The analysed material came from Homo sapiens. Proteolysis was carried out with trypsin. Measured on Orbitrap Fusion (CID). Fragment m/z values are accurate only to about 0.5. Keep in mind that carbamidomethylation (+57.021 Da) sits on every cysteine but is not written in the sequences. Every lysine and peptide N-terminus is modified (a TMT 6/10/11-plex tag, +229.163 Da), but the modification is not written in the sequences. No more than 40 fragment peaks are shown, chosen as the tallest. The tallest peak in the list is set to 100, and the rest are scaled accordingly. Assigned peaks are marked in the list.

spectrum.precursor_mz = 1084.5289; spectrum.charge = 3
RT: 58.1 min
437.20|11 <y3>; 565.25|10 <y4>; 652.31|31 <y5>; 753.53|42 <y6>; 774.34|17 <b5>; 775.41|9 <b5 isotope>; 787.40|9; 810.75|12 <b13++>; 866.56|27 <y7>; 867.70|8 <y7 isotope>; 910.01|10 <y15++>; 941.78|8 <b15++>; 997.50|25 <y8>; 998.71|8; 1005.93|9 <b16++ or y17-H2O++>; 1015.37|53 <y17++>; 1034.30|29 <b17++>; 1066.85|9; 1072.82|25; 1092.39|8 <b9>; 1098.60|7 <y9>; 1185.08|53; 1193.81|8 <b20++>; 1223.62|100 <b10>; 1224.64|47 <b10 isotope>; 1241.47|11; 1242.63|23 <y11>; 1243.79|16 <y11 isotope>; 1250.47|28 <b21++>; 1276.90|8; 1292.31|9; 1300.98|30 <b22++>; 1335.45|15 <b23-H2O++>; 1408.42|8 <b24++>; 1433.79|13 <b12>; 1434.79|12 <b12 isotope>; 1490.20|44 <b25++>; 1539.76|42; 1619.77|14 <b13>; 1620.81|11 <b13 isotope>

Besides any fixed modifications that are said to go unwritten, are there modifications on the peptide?
No.

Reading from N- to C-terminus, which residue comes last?
Arginine, R.

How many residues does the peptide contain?
A total of 27 residues.

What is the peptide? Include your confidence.
PYQGVGSSSMPLWDFQGSTMLTSQYVR
Confidence: 0.98

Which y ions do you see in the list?
y3, y4, y5, y6, y7, y8, y9, y11, y15 and y17.